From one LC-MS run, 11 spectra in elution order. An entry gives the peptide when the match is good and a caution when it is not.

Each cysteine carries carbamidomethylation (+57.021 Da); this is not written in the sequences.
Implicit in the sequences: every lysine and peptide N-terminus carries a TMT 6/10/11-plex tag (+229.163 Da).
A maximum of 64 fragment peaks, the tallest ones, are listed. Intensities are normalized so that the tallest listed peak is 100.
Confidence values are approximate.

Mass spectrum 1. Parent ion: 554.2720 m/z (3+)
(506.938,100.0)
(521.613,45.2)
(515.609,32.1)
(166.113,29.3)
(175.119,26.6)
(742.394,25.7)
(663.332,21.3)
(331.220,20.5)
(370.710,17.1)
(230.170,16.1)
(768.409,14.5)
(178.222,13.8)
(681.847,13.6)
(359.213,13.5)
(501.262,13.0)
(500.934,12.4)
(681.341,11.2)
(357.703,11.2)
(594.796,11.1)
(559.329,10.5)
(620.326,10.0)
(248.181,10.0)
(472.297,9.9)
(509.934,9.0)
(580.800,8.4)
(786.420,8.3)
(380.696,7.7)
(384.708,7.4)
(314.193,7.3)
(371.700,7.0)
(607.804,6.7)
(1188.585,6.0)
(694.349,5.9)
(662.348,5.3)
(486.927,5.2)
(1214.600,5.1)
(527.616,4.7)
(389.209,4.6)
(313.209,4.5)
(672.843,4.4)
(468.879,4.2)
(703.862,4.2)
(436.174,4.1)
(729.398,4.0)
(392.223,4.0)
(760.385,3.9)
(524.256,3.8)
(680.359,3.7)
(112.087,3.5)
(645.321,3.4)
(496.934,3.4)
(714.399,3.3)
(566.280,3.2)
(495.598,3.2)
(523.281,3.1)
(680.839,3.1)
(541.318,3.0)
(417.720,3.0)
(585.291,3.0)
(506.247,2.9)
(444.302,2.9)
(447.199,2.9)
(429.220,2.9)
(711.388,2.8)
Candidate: ELSTS[+79.9663]GPPHDRR [0.70]; ELST[+79.9663]SGPPHDRR [0.25]
The doubt is over which residue is modified.
Protein match: Interferon-induced, double-stranded RNA-activated protein kinase (Eif2ak2, Q03963)
Peak labels (top candidate): [(112.087, "R-NH3 immonium"), (166.113, "y2++"), (175.119, "y1"), (230.170, "whole tag"), (313.209, "y2-H2O"), (314.193, "y2-NH3"), (331.220, "y2"), (359.213, "b1"), (380.696, "y6-NH3++"), (389.209, "y6++"), (417.720, "y7++"), (429.220, "y3-NH3"), (444.302, "a2"), (447.199, "int(PPHD)"), (472.297, "b2"), (506.247, "int(PHDR)"), (521.613, "precursor-H3PO4+++"), (541.318, "b3-H2O"), (559.329, "b3"), (566.280, "y4-NH3"), (662.348, "y5-H2O"), (663.332, "y5-NH3"), (680.359, "y5"), (729.398, "b5-H3PO4"), (760.385, "y6-NH3"), (786.420, "b6-H3PO4")]

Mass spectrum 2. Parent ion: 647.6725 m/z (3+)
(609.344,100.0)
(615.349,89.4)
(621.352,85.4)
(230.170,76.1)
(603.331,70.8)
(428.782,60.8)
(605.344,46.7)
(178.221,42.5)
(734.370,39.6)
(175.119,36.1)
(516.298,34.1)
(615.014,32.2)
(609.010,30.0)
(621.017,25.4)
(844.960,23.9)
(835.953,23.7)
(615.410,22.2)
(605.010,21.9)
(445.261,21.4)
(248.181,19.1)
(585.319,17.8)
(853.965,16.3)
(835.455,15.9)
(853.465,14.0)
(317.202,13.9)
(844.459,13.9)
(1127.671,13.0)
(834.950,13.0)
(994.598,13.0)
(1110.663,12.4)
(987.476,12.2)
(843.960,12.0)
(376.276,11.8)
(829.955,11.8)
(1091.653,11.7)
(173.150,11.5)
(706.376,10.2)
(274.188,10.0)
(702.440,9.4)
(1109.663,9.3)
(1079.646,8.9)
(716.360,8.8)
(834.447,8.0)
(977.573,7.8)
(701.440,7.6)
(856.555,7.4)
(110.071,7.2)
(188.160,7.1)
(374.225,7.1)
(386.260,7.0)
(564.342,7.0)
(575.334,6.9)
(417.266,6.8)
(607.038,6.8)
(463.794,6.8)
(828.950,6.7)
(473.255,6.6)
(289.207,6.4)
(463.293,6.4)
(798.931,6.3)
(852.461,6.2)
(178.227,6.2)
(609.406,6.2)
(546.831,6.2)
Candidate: SGAASMPSS[+79.9663]PKQVR [0.90]
Precursor mass error: +0.0 ppm; Bond coverage: 9 of 13; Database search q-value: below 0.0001; Protein match: Pleckstrin homology-like domain family B member 2 (Phldb2, Q8K1N2)
Peak labels: [(175.119, "y1"), (230.170, "whole tag"), (274.188, "y2"), (289.207, "a1"), (317.202, "b1"), (374.225, "b2"), (417.266, "a3"), (428.782, "y5++"), (445.261, "b3"), (463.293, "y6-H3PO4++"), (463.794, "y6-H3PO4++ isotope"), (516.298, "b4"), (575.334, "a5"), (585.319, "b5-H2O"), (603.331, "b5"), (615.014, "precursor-H3PO4+++"), (706.376, "a6"), (716.360, "b6-H2O"), (734.370, "b6"), (856.555, "y5"), (987.476, "b9-H3PO4"), (1109.663, "y8-H3PO4"), (1110.663, "y8-H3PO4 isotope")]

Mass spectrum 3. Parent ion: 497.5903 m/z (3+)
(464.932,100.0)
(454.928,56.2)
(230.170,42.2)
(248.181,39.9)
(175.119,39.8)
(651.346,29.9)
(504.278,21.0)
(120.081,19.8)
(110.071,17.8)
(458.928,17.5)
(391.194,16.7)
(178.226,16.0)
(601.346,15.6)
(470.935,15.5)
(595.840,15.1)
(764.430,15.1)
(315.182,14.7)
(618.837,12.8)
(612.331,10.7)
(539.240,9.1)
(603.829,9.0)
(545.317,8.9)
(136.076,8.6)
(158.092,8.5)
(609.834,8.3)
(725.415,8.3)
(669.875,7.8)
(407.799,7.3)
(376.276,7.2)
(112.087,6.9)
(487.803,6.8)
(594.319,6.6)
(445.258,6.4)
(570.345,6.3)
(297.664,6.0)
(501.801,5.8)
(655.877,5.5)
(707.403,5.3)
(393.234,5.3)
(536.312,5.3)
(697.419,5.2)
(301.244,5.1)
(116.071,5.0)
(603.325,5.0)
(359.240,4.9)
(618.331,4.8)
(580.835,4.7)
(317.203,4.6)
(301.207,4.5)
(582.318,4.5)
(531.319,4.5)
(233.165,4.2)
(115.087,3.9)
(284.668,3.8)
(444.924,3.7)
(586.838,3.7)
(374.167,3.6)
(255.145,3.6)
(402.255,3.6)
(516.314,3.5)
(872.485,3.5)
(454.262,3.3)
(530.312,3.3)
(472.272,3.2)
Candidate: SS[+79.9663]SRIFLSER [0.50]; SSS[+79.9663]RIFLSER [0.35]; S[+79.9663]SSRIFLSER [0.10]
The doubt is over which residue is modified.
Protein match: La-related protein 4 (Larp4, Q8BWW4)
Peak labels (top candidate): [(112.087, "R-NH3 immonium"), (120.081, "F immonium"), (158.092, "y1-NH3"), (175.119, "y1"), (230.170, "whole tag"), (315.182, "b4-H3PO4++"), (317.203, "b1"), (374.167, "y3-NH3"), (391.194, "y3"), (445.258, "b6-H3PO4++"), (464.932, "precursor-H3PO4+++"), (501.801, "b7-H3PO4++"), (504.278, "y4"), (545.317, "b8-H3PO4++"), (609.834, "b9-H3PO4++"), (651.346, "y5"), (764.430, "y6")]

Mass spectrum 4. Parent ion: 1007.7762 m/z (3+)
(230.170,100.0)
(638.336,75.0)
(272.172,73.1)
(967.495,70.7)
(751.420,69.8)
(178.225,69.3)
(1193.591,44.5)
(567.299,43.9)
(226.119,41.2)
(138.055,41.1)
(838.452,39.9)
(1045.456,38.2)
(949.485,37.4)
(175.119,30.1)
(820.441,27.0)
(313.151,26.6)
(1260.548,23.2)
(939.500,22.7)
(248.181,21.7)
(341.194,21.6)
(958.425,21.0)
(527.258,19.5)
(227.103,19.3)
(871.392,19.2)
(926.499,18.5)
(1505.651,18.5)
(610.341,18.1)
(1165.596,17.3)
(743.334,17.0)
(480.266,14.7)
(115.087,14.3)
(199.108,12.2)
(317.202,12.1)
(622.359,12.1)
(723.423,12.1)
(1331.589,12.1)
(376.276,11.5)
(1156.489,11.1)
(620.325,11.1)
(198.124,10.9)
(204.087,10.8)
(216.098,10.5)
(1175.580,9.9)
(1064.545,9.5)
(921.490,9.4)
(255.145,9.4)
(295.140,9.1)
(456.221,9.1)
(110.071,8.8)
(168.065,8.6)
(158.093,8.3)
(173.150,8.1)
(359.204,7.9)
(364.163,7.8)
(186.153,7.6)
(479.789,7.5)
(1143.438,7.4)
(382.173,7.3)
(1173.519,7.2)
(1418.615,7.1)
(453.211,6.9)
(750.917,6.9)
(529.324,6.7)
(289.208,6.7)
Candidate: SYSALSEPEPQSSASQSSGASEADS[+79.9663]PR [0.99]
Precursor mass error: -0.6 ppm; Bond coverage: 12 of 26; Protein match: Mediator of DNA damage checkpoint protein 1 (Mdc1, Q5PSV9)
Peak labels: [(158.093, "y1-NH3"), (175.119, "y1"), (198.124, "int(PQ-CO)"), (199.108, "int(EP-CO)"), (216.098, "int(QS)"), (226.119, "int(PQ)"), (227.103, "int(EP)"), (230.170, "whole tag"), (255.145, "y2-NH3"), (272.172, "y2"), (289.208, "a1"), (295.140, "int(PQS-H2O)"), (313.151, "int(PQS)"), (317.202, "b1"), (341.194, "y3-H3PO4"), (456.221, "y4-H3PO4"), (480.266, "b2"), (527.258, "y5-H3PO4"), (567.299, "b3"), (610.341, "a4"), (620.325, "b4-H2O"), (638.336, "b4"), (723.423, "a5"), (743.334, "y7-H3PO4"), (751.420, "b5"), (820.441, "b6-H2O"), (838.452, "b6"), (871.392, "y9-H3PO4"), (939.500, "a7"), (949.485, "b7-H2O"), (958.425, "y10-H3PO4"), (967.495, "b7"), (1045.456, "y11-H3PO4"), (1064.545, "b8"), (1143.438, "y11"), (1165.596, "a9"), (1173.519, "y12-H3PO4"), (1175.580, "b9-H2O"), (1193.591, "b9"), (1260.548, "y13-H3PO4"), (1331.589, "y14-H3PO4"), (1418.615, "y15-H3PO4"), (1505.651, "y16-H3PO4")]

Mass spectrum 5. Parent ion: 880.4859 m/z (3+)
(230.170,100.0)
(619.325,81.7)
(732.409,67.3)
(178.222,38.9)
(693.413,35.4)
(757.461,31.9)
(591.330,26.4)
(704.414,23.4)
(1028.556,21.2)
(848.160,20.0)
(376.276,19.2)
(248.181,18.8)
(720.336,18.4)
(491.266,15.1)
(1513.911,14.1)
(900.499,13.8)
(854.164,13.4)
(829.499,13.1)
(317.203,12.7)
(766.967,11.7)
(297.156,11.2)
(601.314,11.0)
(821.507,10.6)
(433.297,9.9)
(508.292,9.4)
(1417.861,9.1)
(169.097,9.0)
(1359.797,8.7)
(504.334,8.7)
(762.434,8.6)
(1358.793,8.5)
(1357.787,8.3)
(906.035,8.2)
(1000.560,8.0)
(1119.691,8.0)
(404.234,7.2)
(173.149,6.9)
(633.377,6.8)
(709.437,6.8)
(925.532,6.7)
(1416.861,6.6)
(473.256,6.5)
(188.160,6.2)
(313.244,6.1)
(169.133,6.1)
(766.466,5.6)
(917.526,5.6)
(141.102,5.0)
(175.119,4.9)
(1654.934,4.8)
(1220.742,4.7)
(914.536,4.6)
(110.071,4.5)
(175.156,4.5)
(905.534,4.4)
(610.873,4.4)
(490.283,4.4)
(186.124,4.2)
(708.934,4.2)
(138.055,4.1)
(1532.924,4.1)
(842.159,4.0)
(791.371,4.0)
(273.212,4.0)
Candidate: SSSQIPAQPPVTKS[+79.9663]PYGK [0.99]
Precursor mass error: +0.7 ppm; Bond coverage: 10 of 17; Protein match: Protein PRRC2C (Prrc2c, Q3TLH4)
Peak labels: [(141.102, "int(PA-CO)"), (169.097, "int(PA)"), (230.170, "whole tag"), (297.156, "int(PAQ)"), (317.203, "b1"), (376.276, "y1"), (404.234, "b2"), (433.297, "y2"), (473.256, "b3-H2O"), (491.266, "b3"), (591.330, "a4"), (601.314, "b4-H2O"), (610.873, "y7-H3PO4++"), (619.325, "b4"), (693.413, "y4"), (704.414, "a5"), (708.934, "y9-H3PO4++"), (709.437, "y9-H3PO4++ isotope"), (732.409, "b5"), (757.461, "y10-H3PO4++"), (762.434, "y5-H3PO4"), (900.499, "b7"), (905.534, "y13-H3PO4++"), (906.035, "y13-H3PO4++ isotope"), (1000.560, "a8"), (1028.556, "b8"), (1119.691, "y6-H3PO4"), (1220.742, "y7-H3PO4"), (1416.861, "y9-H3PO4"), (1417.861, "y9-H3PO4 isotope"), (1513.911, "y10-H3PO4")]

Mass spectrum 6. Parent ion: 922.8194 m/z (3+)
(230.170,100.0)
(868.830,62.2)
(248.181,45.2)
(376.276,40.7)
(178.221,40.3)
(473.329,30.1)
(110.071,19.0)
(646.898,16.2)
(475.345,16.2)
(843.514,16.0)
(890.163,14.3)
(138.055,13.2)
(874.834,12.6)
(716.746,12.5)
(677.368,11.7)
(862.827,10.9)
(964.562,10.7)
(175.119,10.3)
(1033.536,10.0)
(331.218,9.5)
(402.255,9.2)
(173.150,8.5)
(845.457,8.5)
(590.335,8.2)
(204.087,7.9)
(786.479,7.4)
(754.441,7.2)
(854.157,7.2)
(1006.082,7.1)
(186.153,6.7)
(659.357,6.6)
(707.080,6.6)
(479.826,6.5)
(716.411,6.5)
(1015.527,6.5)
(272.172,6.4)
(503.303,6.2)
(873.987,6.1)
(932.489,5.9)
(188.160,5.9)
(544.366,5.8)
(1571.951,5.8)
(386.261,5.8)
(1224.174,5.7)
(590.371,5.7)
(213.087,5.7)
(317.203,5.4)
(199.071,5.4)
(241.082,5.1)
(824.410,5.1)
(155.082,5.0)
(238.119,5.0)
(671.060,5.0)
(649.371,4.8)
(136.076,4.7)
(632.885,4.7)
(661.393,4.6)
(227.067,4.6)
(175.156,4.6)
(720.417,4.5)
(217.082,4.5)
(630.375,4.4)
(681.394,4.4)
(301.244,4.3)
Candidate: TATSSPASTPLS[+79.9663]PM[+15.9949]RLPATTPK [0.90]; TATSSPAST[+79.9663]PLSPM[+15.9949]RLPATTPK [0.05]
The doubt is over which residue is modified.
Precursor mass error: -2.8 ppm; Bond coverage: 12 of 21; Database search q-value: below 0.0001; Protein match: Ribosomal RNA processing protein 1 homolog B (Rrp1b, Q91YK2)
Peak labels (top candidate): [(230.170, "whole tag"), (331.218, "b1"), (376.276, "y1"), (402.255, "b2"), (473.329, "y2"), (503.303, "b3"), (590.335, "b4"), (630.375, "y9++"), (649.371, "a5"), (659.357, "b5-H2O"), (677.368, "b5"), (843.514, "y6"), (845.457, "b7"), (890.163, "precursor-H3PO4+++"), (932.489, "b8"), (1015.527, "b9-H2O"), (1033.536, "b9")]

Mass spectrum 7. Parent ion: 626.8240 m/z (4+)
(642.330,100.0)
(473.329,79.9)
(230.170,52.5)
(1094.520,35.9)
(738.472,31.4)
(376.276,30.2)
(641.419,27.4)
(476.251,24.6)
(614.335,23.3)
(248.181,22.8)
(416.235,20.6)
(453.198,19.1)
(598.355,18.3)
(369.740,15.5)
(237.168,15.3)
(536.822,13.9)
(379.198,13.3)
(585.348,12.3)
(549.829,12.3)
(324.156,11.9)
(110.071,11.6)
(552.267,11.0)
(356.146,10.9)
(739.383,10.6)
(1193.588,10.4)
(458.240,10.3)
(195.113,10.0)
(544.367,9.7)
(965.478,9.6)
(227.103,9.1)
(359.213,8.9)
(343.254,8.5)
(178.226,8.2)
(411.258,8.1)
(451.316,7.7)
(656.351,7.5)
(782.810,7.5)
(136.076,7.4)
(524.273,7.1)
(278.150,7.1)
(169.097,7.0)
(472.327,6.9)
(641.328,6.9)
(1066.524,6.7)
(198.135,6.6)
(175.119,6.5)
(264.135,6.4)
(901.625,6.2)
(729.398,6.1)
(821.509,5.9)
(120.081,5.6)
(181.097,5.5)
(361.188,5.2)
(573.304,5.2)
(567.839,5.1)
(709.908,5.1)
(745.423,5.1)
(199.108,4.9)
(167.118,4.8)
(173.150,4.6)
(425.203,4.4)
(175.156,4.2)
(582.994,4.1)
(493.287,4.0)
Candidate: EGPEPPEEVPPPTT[+79.9663]PPAPK [0.98]
Precursor mass error: +0.6 ppm; Bond coverage: 12 of 18; Protein match: Protein PRRC2A (Prrc2a, Q7TSC1)
Peak labels: [(167.118, "int(PP-CO)"), (169.097, "int(PA)"), (181.097, "int(PT-H2O)"), (195.113, "int(PP)"), (199.108, "int(PT)"), (227.103, "int(PE)"), (230.170, "whole tag"), (237.168, "y2++"), (324.156, "int(PEP)"), (356.146, "int(PEE)"), (359.213, "b1"), (369.740, "y5++"), (376.276, "y1"), (411.258, "y6-H3PO4++"), (416.235, "b2"), (453.198, "int(EPPE)"), (473.329, "y2"), (544.367, "y3"), (552.267, "int(PPEEV)"), (614.335, "a4"), (641.419, "y4"), (642.330, "b4"), (656.351, "y10++"), (738.472, "y5"), (739.383, "b5"), (821.509, "y6-H3PO4"), (965.478, "b7"), (1066.524, "a8"), (1094.520, "b8"), (1193.588, "b9")]

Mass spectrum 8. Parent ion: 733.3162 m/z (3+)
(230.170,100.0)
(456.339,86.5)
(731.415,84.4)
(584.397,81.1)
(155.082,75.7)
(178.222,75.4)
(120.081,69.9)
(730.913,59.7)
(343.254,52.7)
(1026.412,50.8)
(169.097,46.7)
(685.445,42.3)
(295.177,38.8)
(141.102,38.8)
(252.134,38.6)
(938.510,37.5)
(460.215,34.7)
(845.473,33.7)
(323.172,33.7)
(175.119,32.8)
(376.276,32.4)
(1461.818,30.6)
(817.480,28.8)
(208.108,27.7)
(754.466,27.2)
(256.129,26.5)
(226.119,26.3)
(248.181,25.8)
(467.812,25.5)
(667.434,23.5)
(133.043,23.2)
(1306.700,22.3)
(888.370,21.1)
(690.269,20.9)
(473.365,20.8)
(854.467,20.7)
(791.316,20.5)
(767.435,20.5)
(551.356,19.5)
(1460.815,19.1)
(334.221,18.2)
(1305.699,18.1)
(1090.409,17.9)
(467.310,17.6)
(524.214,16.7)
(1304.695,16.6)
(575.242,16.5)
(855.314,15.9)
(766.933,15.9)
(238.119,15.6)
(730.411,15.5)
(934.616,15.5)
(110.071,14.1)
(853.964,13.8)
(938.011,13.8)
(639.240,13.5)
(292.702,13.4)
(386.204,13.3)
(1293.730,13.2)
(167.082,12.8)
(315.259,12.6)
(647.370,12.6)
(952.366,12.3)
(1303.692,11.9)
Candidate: LLQTCFSS[+79.9663]PTDDSM[+15.9949]DR [0.75]; LLQTCFS[+79.9663]SPTDDSM[+15.9949]DR [0.20]
The doubt is over which residue is modified.
Protein match: Hsp70-binding protein 1 (Hspbp1, Q99P31)
Peak labels (top candidate): [(120.081, "F immonium"), (133.043, "C(cam) immonium"), (175.119, "y1"), (230.170, "whole tag"), (315.259, "a1"), (343.254, "b1"), (456.339, "b2"), (460.215, "y4-CH4SO"), (524.214, "y4"), (575.242, "y5-CH4SO"), (584.397, "b3"), (639.240, "y5"), (667.434, "b4-H2O"), (685.445, "b4"), (690.269, "y6-CH4SO"), (791.316, "y7-CH4SO"), (817.480, "a5"), (845.473, "b5"), (855.314, "y7"), (888.370, "y8-CH4SO"), (952.366, "y8")]

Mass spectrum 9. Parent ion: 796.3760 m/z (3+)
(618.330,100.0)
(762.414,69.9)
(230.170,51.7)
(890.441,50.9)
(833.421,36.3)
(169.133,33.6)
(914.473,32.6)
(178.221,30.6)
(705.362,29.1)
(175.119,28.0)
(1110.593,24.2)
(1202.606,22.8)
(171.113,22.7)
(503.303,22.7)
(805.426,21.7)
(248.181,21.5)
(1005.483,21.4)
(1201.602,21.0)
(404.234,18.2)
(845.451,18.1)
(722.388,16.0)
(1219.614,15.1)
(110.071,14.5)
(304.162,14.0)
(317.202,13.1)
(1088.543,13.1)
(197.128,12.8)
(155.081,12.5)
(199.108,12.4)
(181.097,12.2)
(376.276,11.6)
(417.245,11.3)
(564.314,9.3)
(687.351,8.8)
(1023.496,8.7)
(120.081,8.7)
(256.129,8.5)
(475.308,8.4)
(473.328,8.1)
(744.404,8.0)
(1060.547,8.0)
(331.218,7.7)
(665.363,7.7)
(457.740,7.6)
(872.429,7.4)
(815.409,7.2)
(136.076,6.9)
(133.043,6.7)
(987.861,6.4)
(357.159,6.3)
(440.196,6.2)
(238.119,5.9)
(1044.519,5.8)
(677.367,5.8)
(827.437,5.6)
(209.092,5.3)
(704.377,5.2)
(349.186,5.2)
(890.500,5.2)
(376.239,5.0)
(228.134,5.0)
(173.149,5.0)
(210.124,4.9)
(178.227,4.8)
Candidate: SSVDSQGPTPVCT[+79.9663]PTFLER [0.95]
Precursor mass error: -0.7 ppm; Bond coverage: 14 of 18; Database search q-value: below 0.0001; Protein match: MKI67 FHA domain-interacting nucleolar phosphoprotein (Nifk, Q91VE6)
Peak labels: [(120.081, "F immonium"), (133.043, "C(cam) immonium"), (155.081, "int(GP)"), (169.133, "int(PV-CO)"), (171.113, "int(PT-CO)"), (175.119, "y1"), (181.097, "int(PT-H2O)"), (197.128, "int(PV)"), (199.108, "int(PT)"), (230.170, "whole tag"), (238.119, "int(GPT-H2O)"), (256.129, "int(GPT)"), (304.162, "y2"), (317.202, "b1"), (357.159, "int(PVC)"), (376.239, "a2"), (404.234, "b2"), (417.245, "y3"), (475.308, "a3"), (503.303, "b3"), (564.314, "y4"), (618.330, "b4"), (665.363, "y5"), (677.367, "a5"), (687.351, "b5-H2O"), (705.362, "b5"), (744.404, "y6-H2O"), (762.414, "y6"), (805.426, "a6"), (815.409, "b6-H2O"), (833.421, "b6"), (845.451, "y7-H3PO4"), (872.429, "b7-H2O"), (890.441, "b7"), (1005.483, "y8-H3PO4"), (1060.547, "a9"), (1088.543, "b9"), (1201.602, "y10-H3PO4"), (1202.606, "y10-H3PO4 isotope")]

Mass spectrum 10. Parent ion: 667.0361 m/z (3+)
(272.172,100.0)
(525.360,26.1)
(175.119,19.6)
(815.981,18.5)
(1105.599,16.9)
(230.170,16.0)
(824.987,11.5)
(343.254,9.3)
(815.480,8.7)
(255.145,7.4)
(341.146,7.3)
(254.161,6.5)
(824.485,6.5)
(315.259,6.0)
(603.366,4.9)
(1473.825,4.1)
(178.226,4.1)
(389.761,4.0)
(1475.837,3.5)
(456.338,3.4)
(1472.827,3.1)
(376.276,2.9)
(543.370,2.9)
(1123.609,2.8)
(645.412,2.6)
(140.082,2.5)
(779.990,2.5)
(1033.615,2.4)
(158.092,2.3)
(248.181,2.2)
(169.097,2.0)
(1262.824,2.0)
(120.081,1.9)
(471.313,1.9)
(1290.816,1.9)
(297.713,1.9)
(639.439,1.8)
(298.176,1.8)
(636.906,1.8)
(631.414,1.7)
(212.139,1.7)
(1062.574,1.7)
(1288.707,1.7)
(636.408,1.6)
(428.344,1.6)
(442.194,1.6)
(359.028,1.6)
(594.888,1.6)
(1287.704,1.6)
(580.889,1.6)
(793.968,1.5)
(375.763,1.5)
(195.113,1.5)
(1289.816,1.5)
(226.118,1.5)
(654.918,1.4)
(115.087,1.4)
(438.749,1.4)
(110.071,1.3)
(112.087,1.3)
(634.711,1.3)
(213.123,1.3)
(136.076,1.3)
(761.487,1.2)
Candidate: LLS[+79.9663]PRPSLLTPAGDPR [0.98]
Precursor mass error: -0.1 ppm; Bond coverage: 5 of 15; Protein match: Nuclear receptor corepressor 2 (Ncor2, Q9WU42)
Peak labels: [(112.087, "R-NH3 immonium"), (158.092, "y1-NH3"), (169.097, "int(PA)"), (175.119, "y1"), (226.118, "int(PAG)"), (230.170, "whole tag"), (254.161, "y2-H2O"), (255.145, "y2-NH3"), (272.172, "y2"), (298.176, "int(PSL)"), (315.259, "a1"), (341.146, "int(PAGD)"), (343.254, "b1"), (389.761, "b5-H3PO4++"), (428.344, "a2"), (438.749, "b5++"), (456.338, "b2"), (525.360, "b3-H3PO4"), (594.888, "b9-H3PO4++"), (645.412, "b10-H3PO4++"), (815.480, "b14-H3PO4++"), (1105.599, "y11-H2O"), (1123.609, "y11"), (1289.816, "b10-H3PO4"), (1290.816, "b10-H3PO4 isotope")]

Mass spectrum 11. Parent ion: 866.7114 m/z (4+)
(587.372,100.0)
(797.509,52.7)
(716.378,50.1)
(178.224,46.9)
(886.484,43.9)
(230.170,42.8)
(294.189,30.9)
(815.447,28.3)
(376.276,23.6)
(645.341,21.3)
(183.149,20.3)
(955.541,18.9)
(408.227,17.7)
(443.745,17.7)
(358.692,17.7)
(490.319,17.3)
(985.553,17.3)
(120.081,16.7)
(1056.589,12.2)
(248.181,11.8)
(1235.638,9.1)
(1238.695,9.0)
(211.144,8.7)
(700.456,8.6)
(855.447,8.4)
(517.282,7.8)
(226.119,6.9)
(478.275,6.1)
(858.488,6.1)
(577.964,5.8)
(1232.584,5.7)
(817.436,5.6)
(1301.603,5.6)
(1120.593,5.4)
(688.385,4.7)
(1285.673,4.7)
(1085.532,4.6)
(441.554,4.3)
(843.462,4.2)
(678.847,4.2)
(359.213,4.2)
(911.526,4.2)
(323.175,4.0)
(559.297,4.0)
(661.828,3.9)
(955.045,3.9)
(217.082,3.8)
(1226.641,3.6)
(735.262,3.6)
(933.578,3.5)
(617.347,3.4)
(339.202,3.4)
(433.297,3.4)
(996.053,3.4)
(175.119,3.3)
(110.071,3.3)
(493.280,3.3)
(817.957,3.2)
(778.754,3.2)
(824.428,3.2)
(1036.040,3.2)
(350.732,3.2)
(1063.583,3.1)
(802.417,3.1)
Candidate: ESAQAVAVALS[+79.9663]PKESSEDTEVPLPNK [0.95]
Precursor mass error: +1.8 ppm; Bond coverage: 13 of 25; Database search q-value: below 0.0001; Protein match: Protein SON (Son, Q9QX47)
Peak labels: [(183.149, "int(PL-CO)"), (211.144, "int(PL)"), (217.082, "int(ES)"), (230.170, "whole tag"), (294.189, "y3++"), (350.732, "y4++"), (359.213, "b1"), (376.276, "y1"), (490.319, "y2"), (517.282, "b3"), (587.372, "y3"), (617.347, "a4"), (645.341, "b4"), (688.385, "a5"), (700.456, "y4"), (716.378, "b5"), (797.509, "y5"), (815.447, "b6"), (858.488, "a7"), (886.484, "b7"), (911.526, "b14-H3PO4++"), (955.045, "b15-H3PO4++"), (985.553, "b8"), (1056.589, "b9"), (1120.593, "b18-H3PO4++"), (1235.638, "b20-H3PO4++"), (1238.695, "b11-H3PO4")]

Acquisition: The origin of the sample is Mus musculus. Recorded for this sample: strain: mouse embryonic fibroblasts; material: cells; medium: 25 mM glucose medium; extract: Fe-NTA phosphopeptide enrichment; mixed genotypes: IRE1 knockout and IRE1 knockout with IRE1-HA re-expression. Proteolysis: trypsin. Spectra from Orbitrap Fusion Lumos, fragmentation method HCD.